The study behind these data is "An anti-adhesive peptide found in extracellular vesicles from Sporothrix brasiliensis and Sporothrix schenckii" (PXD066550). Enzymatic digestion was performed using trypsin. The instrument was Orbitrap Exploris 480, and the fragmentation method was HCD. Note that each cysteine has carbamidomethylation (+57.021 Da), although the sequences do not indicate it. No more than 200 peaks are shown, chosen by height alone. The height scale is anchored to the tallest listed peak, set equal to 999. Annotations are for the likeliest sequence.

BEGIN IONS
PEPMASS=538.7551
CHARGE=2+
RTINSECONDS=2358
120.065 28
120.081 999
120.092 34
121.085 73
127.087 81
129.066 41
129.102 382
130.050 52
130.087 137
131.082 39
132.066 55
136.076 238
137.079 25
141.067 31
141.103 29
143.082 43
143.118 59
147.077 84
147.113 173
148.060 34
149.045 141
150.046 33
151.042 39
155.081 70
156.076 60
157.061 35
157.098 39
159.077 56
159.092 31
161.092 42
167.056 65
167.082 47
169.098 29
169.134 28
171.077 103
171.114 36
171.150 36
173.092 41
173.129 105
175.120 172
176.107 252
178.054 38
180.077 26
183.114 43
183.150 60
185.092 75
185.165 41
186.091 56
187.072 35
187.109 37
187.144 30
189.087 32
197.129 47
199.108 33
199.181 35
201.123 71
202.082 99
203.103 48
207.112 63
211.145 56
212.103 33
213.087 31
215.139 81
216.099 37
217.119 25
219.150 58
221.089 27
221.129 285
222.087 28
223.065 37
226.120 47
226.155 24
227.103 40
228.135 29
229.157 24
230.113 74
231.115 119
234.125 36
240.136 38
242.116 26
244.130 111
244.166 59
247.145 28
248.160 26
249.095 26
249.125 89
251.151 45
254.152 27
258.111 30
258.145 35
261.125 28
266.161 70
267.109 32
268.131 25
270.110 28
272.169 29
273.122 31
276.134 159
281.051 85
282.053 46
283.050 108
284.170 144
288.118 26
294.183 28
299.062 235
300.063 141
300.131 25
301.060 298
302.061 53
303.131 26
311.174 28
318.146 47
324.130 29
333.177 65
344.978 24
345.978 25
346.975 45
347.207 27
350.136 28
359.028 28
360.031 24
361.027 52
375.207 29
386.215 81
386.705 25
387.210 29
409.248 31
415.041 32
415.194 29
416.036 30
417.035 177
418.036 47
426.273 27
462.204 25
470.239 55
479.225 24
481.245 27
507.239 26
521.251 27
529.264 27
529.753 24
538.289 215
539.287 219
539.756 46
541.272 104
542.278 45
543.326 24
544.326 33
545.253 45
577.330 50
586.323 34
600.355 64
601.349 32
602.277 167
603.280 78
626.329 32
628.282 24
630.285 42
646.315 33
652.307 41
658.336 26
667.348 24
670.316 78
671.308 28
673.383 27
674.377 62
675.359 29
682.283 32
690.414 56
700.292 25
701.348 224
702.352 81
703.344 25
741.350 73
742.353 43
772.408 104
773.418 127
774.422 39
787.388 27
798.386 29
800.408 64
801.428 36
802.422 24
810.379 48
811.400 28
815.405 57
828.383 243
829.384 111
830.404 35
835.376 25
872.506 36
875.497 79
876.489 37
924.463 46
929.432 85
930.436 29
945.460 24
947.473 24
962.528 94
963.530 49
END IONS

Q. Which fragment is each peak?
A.
  120.081 immonium F
  121.085 immonium F iso1
  129.102 y1-H2O
  130.087 y1-NH3
  147.113 y1
  221.129 a2
  231.115 b2-H2O
  249.125 b2
  258.111 int. EAG
  266.161 y2-H2O
  270.110 int. SAE-H2O
  284.170 y2
  288.118 int. SAE
  318.146 b3-H2O
  324.130 int. GEH
  470.239 y4
  529.753 precursor-H2O(2+)
  541.272 y5
  542.278 y5 iso1
  652.307 y6-H2O
  670.316 y6
  741.350 y7
  742.353 y7 iso1
  810.379 y8-H2O
  828.383 y8
  829.384 y8 iso1
  929.432 y9
  930.436 y9 iso1

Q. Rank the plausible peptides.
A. {"FTSAEAGEHK": 0.99}

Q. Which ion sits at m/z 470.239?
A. The signal at m/z 470.239 corresponds to y4, namely the last 4 residues (GEHK), charge 1+.